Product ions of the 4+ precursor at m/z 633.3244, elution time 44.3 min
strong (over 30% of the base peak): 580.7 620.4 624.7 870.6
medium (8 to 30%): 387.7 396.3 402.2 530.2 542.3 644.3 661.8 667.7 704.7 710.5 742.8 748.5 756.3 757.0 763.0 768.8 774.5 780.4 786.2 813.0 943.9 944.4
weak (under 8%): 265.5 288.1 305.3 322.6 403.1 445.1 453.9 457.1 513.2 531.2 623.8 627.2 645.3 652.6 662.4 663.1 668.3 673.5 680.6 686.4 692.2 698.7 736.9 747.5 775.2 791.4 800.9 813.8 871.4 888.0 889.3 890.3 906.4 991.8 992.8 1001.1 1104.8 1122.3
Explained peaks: y2 at 288.1; y3 at 402.2; y4 at 530.2; y5 at 644.3; y6 at 791.4; y6²⁺ at 396.3; y7 at 906.4; y7²⁺ at 453.9; y19³⁺ at 768.8; b4 at 457.1; b13²⁺ at 756.3; b14²⁺ at 813.0; b15²⁺ at 870.6; b16²⁺ at 943.9; b17²⁺ at 1001.1; b18³⁺ at 710.5; b19³⁺ at 748.5; b20³⁺ at 786.2; y5-NH3 at 627.2; y7-NH3 at 889.3; b7-NH3 at 780.4; b14³⁺ or a5 at 542.3; b15³⁺ or b10-H2O²⁺ at 580.7; b17³⁺ or y11-H2O²⁺ at 667.7; y3 iso1 at 403.1; y4 iso1 at 531.2; y5 iso1 at 645.3; y7-NH3 iso1 at 890.3
Putative IDs:
#1 ILDDLRAEDHFSVIDFNQNIR: very high, 99%
PTMs: none
Elemental formula: C111H172N32O36
Calculated monoisotopic mass: 2529.2612 Da
Error: +2.9 ppm
Backbone bonds with an ion: 10 of 20
From protein: Inter-alpha-trypsin inhibitor heavy chain H2 (ITIH2, P19823)
Protein's organism: Homo sapiens
Measured neutral mass: 2529.268 Da
Residues whose order the peaks leave open: L5-V13

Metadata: Taxonomy: Homo sapiens. Sample details: material: blood serum; extract: monomeric IgA1 fraction. The protease used was trypsin. Mass spectrometer used: LTQ Orbitrap Velos. Fragments were measured at unit resolution, so match them within 0.5 m/z.